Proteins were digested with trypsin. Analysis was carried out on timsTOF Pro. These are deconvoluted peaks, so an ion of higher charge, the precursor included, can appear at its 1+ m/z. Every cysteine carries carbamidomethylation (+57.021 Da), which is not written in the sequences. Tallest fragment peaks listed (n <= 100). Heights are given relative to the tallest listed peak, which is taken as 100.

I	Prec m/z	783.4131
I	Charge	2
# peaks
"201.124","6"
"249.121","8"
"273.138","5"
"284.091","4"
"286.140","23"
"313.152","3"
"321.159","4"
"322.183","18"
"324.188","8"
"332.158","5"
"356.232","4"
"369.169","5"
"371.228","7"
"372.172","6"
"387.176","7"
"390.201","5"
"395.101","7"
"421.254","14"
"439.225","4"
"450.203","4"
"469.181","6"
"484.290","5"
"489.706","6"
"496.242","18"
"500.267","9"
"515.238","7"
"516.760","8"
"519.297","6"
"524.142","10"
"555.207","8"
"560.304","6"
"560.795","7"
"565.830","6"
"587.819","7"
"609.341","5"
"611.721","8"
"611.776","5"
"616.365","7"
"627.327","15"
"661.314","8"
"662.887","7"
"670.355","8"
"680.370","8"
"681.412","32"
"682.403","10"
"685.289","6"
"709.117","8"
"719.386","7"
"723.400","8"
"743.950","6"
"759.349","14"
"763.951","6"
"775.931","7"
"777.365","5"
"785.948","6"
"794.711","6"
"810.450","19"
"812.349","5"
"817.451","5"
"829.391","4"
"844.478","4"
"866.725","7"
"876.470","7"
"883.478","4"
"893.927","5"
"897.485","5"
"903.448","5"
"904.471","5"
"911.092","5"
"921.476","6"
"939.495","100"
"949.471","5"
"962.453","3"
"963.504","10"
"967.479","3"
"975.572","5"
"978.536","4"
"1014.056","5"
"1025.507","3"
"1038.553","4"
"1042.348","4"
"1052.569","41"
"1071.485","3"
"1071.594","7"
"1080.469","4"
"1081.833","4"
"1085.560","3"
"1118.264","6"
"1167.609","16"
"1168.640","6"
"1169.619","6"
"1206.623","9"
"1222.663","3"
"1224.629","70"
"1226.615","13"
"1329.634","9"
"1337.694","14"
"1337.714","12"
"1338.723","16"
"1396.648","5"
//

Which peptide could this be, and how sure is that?
1) EVLGDLEEFLVFR (prob. 99%)

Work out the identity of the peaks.
201.124 -> a2+; 286.140 -> int. LGD; 322.183 -> y2+; 324.188 -> b3-H2O+; 390.201 -> int. EFL; 421.254 -> y3+; 496.242 -> b5-H2O+; 627.327 -> b6+; 681.412 -> y5+; 810.450 -> y6+; 921.476 -> y7-H2O+; 939.495 -> y7+; 1052.569 -> y8+; 1167.609 -> y9+; 1206.623 -> y10-H2O+; 1224.629 -> y10+; 1226.615 -> b11-H2O+; 1337.714 -> y11+; 1338.723 -> y11+ isotope

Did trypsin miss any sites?
Zero missed sites.

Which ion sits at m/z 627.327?
Identity of m/z 627.327: b6+ - the first 6 residues (EVLGDL), charge 1+.

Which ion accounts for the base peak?
The ion y7+ gives the peak at m/z 939.495; it corresponds to the last 7 residues (EEFLVFR), charge 1+.

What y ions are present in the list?
y2, y3, y5, y6, y7, y8, y9, y10 and y11.